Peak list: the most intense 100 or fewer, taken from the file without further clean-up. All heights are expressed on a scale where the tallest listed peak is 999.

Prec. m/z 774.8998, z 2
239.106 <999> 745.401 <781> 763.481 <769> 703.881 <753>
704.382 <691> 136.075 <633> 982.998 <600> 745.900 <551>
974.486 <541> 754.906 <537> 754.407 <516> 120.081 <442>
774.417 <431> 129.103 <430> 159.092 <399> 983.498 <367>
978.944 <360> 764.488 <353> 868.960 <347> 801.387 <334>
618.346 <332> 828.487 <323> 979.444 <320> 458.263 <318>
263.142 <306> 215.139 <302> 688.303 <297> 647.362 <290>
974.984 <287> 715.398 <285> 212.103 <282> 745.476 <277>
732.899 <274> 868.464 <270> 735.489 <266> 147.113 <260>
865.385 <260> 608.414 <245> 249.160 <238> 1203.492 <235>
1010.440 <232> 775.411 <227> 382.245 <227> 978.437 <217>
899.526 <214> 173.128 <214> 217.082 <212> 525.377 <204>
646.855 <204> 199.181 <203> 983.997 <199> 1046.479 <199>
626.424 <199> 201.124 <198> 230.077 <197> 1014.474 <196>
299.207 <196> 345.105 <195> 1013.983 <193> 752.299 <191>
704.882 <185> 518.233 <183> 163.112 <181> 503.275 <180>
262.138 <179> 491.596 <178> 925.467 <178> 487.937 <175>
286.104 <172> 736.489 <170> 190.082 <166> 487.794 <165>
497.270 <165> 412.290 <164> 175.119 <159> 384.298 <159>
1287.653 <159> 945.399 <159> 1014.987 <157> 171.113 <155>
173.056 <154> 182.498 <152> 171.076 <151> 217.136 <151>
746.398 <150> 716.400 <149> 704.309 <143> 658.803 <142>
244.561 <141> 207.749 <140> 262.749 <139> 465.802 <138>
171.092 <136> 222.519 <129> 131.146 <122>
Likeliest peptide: TDSFQAALGSLPVDK [0.85]
Modifications: none | Elemental formula: C68H109N17O24 | Monoisotopic mass: 1547.7831 Da | Share of listed intensity explained: 13% | Cleavages seen: 8 of 14 | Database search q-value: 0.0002 | Protein: Importin-4 (IPO4, Q8TEX9) | Cleavage: one end was not made by the enzyme | Stretches of unproven order: T1-D2, S3-A6, G9-S10, P12-V13
Peak labels: 120.081 -> immonium F; 129.103 -> y1-H2O; 147.113 -> y1; 217.082 -> b2; 262.138 -> y2; 286.104 -> b3-H2O; 458.263 -> y4; 715.398 -> y7; 716.400 -> y7 13C; 828.487 -> y8; 899.526 -> y9; 978.437 -> b10; 1287.653 -> b13

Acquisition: The sample was sourced from Homo sapiens. Conditions of this sample: strain: SMS-CTR; material: rhabdomyosarcoma cell line; genotype: HRAS Q61K mutant; extract: multiplexed kinase inhibitor bead enrichment. Enzymatic digestion was performed using trypsin. The instrument was Q Exactive HF, and the fragmentation method was HCD.